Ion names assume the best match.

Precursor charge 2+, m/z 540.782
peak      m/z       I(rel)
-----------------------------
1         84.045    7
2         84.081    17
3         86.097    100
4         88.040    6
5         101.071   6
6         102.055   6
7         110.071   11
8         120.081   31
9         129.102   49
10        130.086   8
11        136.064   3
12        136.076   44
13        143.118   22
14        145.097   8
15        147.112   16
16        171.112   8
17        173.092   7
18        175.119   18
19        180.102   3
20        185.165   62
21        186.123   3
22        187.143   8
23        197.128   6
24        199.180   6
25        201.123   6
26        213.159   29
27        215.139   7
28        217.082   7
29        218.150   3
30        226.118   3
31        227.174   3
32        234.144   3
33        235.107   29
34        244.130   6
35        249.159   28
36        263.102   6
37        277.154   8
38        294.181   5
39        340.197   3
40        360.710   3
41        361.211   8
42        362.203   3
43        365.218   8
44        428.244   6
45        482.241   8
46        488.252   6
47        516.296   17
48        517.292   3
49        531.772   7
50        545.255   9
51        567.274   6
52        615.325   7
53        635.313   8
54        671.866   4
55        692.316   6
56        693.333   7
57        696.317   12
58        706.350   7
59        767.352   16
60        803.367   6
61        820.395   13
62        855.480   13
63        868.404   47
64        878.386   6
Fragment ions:
147.112: y1 +K
294.181: y2 +F
365.218: y3 +A
567.274: y5 +SD
696.317: y6 +E
767.352: y7 +A
868.404: y8 +T
213.159: b2 +VL
129.102: y1-H2O
130.086: y1-NH3
277.154: y2-NH3
482.241: y9-H2O(2+)
185.165: a2
531.772: prec-H2O(2+)
145.097: internal TA-CO
173.092: internal TA
187.143: internal LT-CO
197.128: internal LT-H2O
215.139: internal LT
217.082: internal ES
84.045: imm E-H2O
84.081: imm K-NH3
86.097: imm L/I
88.040: imm D
102.055: imm E
120.081: imm F
Putative peptide: VLTAESDAFK
Conf.: 99%
Alternative assignments: none close
Modified residues: none | Molecular formula: C48H77N11O17 | Calculated mass: 1079.5499 Da | Share of listed intensity explained: 59% | Protein match: Electron transfer flavoprotein subunit alpha (A0A7M7ISG8) | Position in protein: 79-88 | Organism: Nasonia vitripennis | Residues whose order the peaks leave open: V1-L2, S6-D7
Looks chimeric with: DFNAC[+57.0215]LTNK, 2+, precursor 541.75. Ions: b2 263.102, y3 362.203, y5 635.313, y6 706.350, y7 820.395

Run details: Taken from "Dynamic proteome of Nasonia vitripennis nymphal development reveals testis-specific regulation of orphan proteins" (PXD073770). Biological source: Nasonia vitripennis. Digested with trypsin. Acquisition was done on Q Exactive HF.